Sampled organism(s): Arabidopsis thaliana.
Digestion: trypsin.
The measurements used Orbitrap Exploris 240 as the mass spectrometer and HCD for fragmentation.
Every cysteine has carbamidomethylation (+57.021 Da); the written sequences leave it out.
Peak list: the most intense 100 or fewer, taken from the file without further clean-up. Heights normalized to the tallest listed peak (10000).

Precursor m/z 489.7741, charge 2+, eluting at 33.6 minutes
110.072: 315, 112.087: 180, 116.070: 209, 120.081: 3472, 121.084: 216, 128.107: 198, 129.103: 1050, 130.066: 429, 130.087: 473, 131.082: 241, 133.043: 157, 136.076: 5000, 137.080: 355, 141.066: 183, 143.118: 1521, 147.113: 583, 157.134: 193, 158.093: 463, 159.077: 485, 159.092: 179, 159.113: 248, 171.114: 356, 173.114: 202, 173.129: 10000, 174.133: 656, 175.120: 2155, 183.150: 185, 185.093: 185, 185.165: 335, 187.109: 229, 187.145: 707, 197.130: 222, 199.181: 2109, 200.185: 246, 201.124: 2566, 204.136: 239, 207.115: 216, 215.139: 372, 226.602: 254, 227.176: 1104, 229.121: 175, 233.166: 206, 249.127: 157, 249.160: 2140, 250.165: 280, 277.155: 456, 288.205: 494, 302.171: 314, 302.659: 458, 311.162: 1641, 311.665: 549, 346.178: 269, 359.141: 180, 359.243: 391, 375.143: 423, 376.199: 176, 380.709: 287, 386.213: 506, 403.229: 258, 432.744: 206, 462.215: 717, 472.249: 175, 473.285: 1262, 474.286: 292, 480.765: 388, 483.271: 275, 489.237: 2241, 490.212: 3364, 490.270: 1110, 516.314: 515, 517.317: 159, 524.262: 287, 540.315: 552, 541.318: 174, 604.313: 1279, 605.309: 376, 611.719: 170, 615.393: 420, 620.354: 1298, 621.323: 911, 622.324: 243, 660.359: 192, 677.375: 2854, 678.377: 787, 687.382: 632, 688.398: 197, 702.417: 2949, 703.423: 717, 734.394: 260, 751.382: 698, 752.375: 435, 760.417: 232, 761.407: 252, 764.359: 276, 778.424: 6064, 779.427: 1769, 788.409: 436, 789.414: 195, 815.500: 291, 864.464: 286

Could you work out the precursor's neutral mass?
Using (m/z − 1.00728) × 2, the mass is 977.534 Da.

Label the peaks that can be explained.
112.09 → R-NH3 immonium
120.08 → F immonium
121.08 → F immonium isotope
131.08 → TG-CO internal
141.07 → TG-H2O internal
158.09 → y1-NH3
159.08 → TG internal
173.13 → a2
174.13 → a2 isotope
175.12 → y1
187.15 → LT-CO internal
197.13 → LT-H2O internal
201.12 → b2
215.14 → LT internal
288.21 → y2
302.17 → b3
359.24 → y3
380.71 → y7-H2O²⁺
473.29 → y4
474.29 → y4 isotope
480.77 → prec-H2O²⁺
620.35 → y5
677.38 → y6
678.38 → y6 isotope
760.42 → y7-H2O
778.42 → y7
779.43 → y7 isotope

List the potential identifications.
SLTGFNALR [0.99]

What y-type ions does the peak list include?
y1, y2, y3, y4, y5, y6 and y7.

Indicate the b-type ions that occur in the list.
b2 and b3.

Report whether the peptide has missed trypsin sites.
None were missed.

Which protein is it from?
Peroxisomal membrane protein 11B (PEX11B, Q9STY0), residues 67 to 75; it is shared, with other genes numbering 3.